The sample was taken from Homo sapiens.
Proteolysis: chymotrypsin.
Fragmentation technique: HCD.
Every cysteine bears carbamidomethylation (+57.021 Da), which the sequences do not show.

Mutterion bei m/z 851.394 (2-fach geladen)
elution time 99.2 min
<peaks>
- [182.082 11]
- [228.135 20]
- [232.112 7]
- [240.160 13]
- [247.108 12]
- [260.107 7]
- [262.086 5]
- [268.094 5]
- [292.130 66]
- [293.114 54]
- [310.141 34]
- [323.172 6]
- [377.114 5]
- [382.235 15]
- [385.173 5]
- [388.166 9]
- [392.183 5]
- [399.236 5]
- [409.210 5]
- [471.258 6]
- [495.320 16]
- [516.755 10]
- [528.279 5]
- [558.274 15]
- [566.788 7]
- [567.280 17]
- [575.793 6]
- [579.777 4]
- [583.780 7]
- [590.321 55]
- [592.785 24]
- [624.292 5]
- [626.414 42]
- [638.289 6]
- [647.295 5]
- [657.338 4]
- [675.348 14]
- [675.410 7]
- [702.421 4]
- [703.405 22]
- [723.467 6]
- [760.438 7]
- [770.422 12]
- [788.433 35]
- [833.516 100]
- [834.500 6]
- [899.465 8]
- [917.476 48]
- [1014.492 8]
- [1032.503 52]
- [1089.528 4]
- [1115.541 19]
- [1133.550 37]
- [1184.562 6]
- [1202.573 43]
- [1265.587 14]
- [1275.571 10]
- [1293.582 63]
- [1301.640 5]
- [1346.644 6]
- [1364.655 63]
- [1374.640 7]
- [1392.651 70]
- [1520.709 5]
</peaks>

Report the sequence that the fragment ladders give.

The neutral mass calculated from the precursor m/z 851.394 and charge 2+ is 1700.773 Da.

y series | from C-terminus | start H2O + H+ (19.018):
y1 182.082: +163.064 = Y
y2 310.141: +128.059 = Q
y3 409.210: +99.069 = V
Last y -> MH+ (whole peptide): 1292.57 = residues not identified by this step

b ions in order from the N-terminus, measured from a proton (1.007):
b ion 399.236: +398.229 = residues not identified by this step
b ion 528.279: +129.043 = E
b ion 675.348: +147.069 = F
b ion 788.433: +113.085 = L/I
b ion 917.476: +129.043 = E
b ion 1032.503: +115.027 = D
b ion 1133.550: +101.047 = T
b ion 1293.582: +160.032 = C(+57.02)
b ion 1392.651: +99.069 = V
b ion 1520.709: +128.058 = Q
Step from the last b ion to MH+ less water: 163.06 = Y

That gives [gap 398.229]EFLEDTCVQY; these steps do not settle the rest. Any L could be I.

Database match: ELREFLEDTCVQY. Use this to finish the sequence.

The gap of 398.229 is ELR, calculated 398.228.
The peptide's calculated mass is 1700.772 Da.

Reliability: 0.99
Assignments: 1392.651 is b11; 292.130 is y2-H2O; 1364.655 is a11; 1293.582 is b10; 293.114 is y2-NH3; 1032.503 is b8; 917.476 is b7; 1133.550 is b9; 788.433 is b6; 310.141 is y2; 228.135 is VQ internal; 1115.541 is b9-H2O; 567.280 is b9²⁺; 558.274 is b9-H2O²⁺; 675.348 is b5; 1265.587 is a10; 770.422 is b6-H2O; 182.082 is y1; 1275.571 is b10-H2O; 516.755 is b8²⁺; 388.166 is CVQ internal; 899.465 is b7-H2O; 1014.492 is b8-H2O; 260.107 is CV internal; 760.438 is a6; 232.112 is CV-CO internal; 1374.640 is b11-H2O; 638.289 is b10-H2O²⁺; 647.295 is b10²⁺; 409.210 is y3; 399.236 is b3; 1520.709 is b12; 377.114 is DTC internal; 528.279 is b4; 262.086 is TC internal; 392.183 is y3-NH3; 657.338 is b5-H2O